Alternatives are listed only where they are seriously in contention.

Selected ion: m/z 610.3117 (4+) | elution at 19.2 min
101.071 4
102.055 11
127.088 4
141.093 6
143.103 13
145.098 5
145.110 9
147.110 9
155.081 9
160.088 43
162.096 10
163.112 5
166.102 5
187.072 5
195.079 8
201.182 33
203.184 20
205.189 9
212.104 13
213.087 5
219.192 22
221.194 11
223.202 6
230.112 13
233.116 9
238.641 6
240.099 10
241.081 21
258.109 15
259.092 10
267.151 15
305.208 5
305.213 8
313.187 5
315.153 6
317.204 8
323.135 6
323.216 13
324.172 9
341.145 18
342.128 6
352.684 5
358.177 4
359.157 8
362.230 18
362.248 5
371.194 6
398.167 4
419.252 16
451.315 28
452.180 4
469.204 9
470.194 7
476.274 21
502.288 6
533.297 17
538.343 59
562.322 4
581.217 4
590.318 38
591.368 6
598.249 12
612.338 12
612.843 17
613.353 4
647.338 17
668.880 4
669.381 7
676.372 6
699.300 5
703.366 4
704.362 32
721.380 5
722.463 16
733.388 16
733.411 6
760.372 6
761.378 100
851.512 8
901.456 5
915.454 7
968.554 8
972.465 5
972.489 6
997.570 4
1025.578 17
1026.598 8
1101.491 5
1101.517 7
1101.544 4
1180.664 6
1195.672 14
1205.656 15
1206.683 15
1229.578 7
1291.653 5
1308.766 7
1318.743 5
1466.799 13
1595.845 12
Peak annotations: 451.315 -> y1; 538.343 -> y2; 722.463 -> y4; 851.512 -> y5; 362.230 -> b1; 419.252 -> b2; 476.274 -> b3; 533.297 -> b4; 590.318 -> b5; 647.338 -> b6; 704.362 -> b7; 761.378 -> b8; 915.454 -> b10; 972.489 -> b11; 1101.517 -> b12; 1229.578 -> b13; 591.368 -> y3-H2O; 562.322 -> a5; 733.388 -> a8; 212.104 -> internal GGP; 341.145 -> internal PGGE; 359.157 -> internal QET; 469.204 -> internal PGGEQ; 101.071 -> Q immonium; 102.055 -> E immonium; 305.213 -> tag ion
Top candidate: [iTRAQ8plex]-GGGGGGGGPGGEQETQELASK[iTRAQ8plex]
Match probability: 0.99
Molecular formula: C86[13C]14H164N30[15N]2O38
Precursor mass error: -4.8 ppm
Intensity explained: 42%
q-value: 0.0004
Protein's organism: Mus musculus
Observed mass: 2437.218 Da
Order not fixed by the main ion series: P9-G10, E14-Q16, L18-A19

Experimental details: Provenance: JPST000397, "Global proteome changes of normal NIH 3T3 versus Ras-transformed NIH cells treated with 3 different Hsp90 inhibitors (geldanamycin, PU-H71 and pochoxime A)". Taxon: Mus musculus. Sample conditions: material: cultured fibroblast cells; time: 24 h treatment; medium: DMEM with 10% fetal bovine serum; mixed in run: normal NIH-3T3 and Ras-transformed NIH-3T3 cells treated with vehicle (DMSO), geldanamycin, PU-H71 or pochoxime A. Digestion protease: trypsin. Measured on TripleTOF 5600.